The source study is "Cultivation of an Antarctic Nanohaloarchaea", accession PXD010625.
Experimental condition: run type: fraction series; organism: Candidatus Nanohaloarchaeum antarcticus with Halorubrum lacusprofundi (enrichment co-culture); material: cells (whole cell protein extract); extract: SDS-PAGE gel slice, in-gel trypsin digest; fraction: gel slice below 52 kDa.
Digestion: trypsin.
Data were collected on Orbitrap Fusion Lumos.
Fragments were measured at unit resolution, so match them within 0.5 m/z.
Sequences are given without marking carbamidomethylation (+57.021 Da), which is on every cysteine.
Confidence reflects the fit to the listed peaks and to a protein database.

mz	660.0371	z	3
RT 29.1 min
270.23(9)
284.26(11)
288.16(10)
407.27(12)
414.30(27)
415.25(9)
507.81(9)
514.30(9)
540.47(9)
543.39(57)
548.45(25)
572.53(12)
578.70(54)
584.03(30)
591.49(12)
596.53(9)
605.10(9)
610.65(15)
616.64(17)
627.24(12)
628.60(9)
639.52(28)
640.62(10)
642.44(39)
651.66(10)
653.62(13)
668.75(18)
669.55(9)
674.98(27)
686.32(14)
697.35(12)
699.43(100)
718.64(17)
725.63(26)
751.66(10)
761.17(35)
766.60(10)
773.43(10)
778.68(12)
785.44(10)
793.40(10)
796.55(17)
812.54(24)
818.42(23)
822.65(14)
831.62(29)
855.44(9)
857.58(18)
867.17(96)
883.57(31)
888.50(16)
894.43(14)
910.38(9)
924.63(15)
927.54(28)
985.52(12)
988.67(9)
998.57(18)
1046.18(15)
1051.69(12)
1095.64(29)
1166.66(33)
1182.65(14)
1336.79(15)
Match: KKPLETVSPADLGVEAAPR (99%)
Error: -0.0 ppm; Matched intensity: 43%; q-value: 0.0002
Identified fragments: 414.30: y4, 415.25: y4 isotope, 543.39: y5, 548.45: y11^2, 584.03: b11^2, 642.44: y6, 699.43: y7, 718.64: b14^2, 796.55: b7, 812.54: y8, 818.42: b16^2, 883.57: b8, 927.54: y9, 998.57: y10, 1051.69: b10, 1095.64: y11, 1166.66: b11, 1182.65: y12, 1336.79: b13